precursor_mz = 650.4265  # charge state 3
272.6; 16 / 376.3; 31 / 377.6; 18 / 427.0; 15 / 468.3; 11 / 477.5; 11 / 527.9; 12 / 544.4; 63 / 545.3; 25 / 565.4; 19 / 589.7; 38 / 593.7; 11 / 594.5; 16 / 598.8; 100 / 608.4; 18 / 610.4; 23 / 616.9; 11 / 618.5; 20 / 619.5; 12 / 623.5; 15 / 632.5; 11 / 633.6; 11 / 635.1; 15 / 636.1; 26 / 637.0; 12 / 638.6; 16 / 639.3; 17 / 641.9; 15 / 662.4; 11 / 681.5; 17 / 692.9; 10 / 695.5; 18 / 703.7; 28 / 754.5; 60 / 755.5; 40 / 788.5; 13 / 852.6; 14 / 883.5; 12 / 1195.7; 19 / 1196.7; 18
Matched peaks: 376.3 y1 +K[+229.1629], 544.4 y3 +PA, 272.6 y3 2+, 754.5 y5 +PL, 852.6 b6, 427.0 b6 2+, 477.5 b7 2+ +T, 1195.7 b9 +NQ, 598.8 b9 2+, 703.7 b11 2+ +PL, 632.5 y10-H2O 2+, 468.3 b7-H2O 2+, 589.7 b9-H2O 2+, 545.3 y3 isotope, 1196.7 b9 isotope
Rank 1: [+229.1629]-LLVILATNQPLPAK[+229.1629] [very likely, 90%]
PTMs: a TMT 6/10/11-plex tag on the N-terminus and a TMT 6/10/11-plex tag on K14 | Calculated monoisotopic mass: 1948.2491 Da | Bonds covered: 5 of 13 | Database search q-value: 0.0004 | Protein's organism: Mus musculus | Order taken from the database: L1-A6, N8-Q9, P10-L11, P12-A13

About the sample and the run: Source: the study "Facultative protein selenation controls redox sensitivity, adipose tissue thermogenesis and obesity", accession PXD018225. Species sampled: Mus musculus. Tissue homogenized with TCEP and iodoacetamide or NEM alkylation, LysC/trypsin digestion, C18 SPE; nanoLC C18 180 min gradient, data-dependent MS/MS on Orbitrap (Fusion/Velos), some experiments with TMT SPS-MS3 quantitation. For digestion, trypsin was used. Instrument: LTQ Orbitrap Velos, CID. MS2 resolution: low (0.5 m/z tolerance).